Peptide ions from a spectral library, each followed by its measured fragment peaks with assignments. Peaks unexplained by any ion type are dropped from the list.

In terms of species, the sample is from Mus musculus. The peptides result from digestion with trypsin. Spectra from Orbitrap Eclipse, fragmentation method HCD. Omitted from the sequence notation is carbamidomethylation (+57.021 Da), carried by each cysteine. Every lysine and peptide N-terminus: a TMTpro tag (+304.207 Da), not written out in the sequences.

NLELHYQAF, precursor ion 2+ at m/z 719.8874
(110.071) 43 = H immonium
(120.081) 2 = F immonium
(136.076) 9 = Y immonium
(166.086) 4 = y1
(200.103) 1 = int(QA)
(223.156) 2 = int(LH-28)
(251.150) 3 = int(LH)
(273.135) 5 = int(HY-28)
(292.129) 8 = int(YQ)
(301.130) 6 = int(HY)
(305.215) 2 = intact tag
(347.171) 3 = y3-18
(363.166) 3 = int(YQA)
(414.214) 3 = int(LHY)
(419.258) 8 = b1
(429.188) 3 = int(HYQ)
(447.262) 1 = b5-18^2+
(456.267) 44 = b5^2+
(500.225) 1 = int(HYQA)
(504.347) 2 = a2
(532.342) 11 = b2
(537.799) 10 = b6^2+
(542.272) 2 = int(LHYQ)
(601.829) 12 = b7^2+
(633.390) 6 = a3
(637.346) 2 = b8^2+
(661.384) 66 = b3
(665.304) 3 = y5
(746.474) 10 = a4
(756.458) 1 = b4-18
(774.468) 100 = b4
(778.388) 1 = y6
(883.532) 7 = a5
(911.527) 10 = b5
(1046.596) 1 = a6
(1074.590) 1 = b6
How sure: confident, 99%